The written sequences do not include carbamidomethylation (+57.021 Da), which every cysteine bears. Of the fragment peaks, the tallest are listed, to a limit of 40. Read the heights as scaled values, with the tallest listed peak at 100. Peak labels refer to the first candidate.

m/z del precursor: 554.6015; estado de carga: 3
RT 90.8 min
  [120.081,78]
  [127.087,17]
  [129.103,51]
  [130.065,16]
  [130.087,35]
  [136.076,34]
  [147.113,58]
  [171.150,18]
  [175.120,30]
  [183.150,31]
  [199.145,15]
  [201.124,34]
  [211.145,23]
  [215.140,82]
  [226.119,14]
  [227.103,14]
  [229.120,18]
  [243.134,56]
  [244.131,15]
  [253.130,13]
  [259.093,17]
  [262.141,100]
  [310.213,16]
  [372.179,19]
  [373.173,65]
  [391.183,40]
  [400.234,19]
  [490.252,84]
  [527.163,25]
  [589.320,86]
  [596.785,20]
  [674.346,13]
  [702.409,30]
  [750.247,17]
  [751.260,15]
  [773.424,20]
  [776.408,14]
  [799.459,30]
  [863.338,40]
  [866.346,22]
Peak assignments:
| m/z | ion |
|---|---|
| 147.113 | y1 |
| 262.141 | y2 |
| 391.183 | y3 |
| 490.252 | y4 |
| 589.320 | y5 |
| 702.409 | y6 |
| 799.459 | y7 |
| 400.234 | y7^2 |
| 243.134 | b2 |
| 372.179 | b3 |
| 750.247 | b6 |
| 863.338 | b7 |
| 129.103 | y1-18 |
| 130.087 | y1-17 |
| 244.131 | y2-18 |
| 373.173 | y3-18 |
| 215.140 | a2 |
| 171.150 | internal VV-28 |
| 183.150 | internal LP-28 |
| 199.145 | internal VV |
| 201.124 | internal EV-28 |
| 211.145 | internal LP |
| 229.120 | internal EV |
| 259.093 | internal EE |
| 310.213 | internal PLV |
Assignment: IEEVPELPLVVEDK, carrying an iron(III) ion in place of three protons (+52.911 Da) at an undetermined site
Conf.: good
Could also be: none
Source protein: Large ribosomal subunit protein uL4 (RPL4, P36578); Neutral mass: 1660.783 Da

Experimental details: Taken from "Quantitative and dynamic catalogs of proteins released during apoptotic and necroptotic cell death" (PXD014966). In terms of species, the sample is from Homo sapiens. Sample conditions: time: 7 h; method: label-free. The digest was prepared with trypsin. Precursors were fragmented using HCD.